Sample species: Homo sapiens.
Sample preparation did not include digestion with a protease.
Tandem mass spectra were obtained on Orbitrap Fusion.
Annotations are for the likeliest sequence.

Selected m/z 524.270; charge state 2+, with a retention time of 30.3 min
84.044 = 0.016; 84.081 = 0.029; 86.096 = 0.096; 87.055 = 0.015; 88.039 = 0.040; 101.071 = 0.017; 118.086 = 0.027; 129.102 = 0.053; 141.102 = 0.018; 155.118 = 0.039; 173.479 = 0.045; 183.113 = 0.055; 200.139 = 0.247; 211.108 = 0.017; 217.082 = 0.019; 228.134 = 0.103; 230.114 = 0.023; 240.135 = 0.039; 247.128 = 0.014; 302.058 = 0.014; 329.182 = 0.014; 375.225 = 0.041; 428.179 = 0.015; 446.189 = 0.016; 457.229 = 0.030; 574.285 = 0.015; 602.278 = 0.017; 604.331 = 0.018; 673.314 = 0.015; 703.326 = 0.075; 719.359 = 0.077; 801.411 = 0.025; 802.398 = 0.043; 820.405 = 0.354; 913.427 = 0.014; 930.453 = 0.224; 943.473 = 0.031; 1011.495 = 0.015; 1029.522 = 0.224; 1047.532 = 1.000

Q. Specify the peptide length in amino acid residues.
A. It has 9 residues.

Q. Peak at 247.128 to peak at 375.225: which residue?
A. The gap comes to 128.097. The residue that fits is lysine (K), residue mass 128.095.

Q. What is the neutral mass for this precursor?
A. Applying (m/z − 1.00728) × 2 yields 1046.525 Da.

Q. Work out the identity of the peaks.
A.
ion	m/z
y1	118.086
y2	247.128
y3	375.225
y5	604.331
y6	719.359
y7	820.405
b2	228.134
b3	329.182
b6	673.314
b7	801.411
b8	930.453
y7-H2O	802.398
b2-NH3	211.108
b8-NH3	913.427
a1	87.055
a2	200.139
prec	1047.532
int TD	217.082
int TQ	230.114
int TDTQ	446.189
imm. E-H2O	84.044
imm. K-NH3	84.081
imm. L/I	86.096
imm. D	88.039
imm. Q	101.071

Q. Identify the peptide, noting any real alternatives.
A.
1. NLTDTQKEV: 99%

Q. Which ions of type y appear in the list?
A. y1, y2, y3, y5, y6 and y7.

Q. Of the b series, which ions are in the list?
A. b2, b3, b6, b7 and b8.

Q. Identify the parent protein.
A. Lysine-specific demethylase 3B (KDM3B, Q7LBC6), residues 1358 to 1366.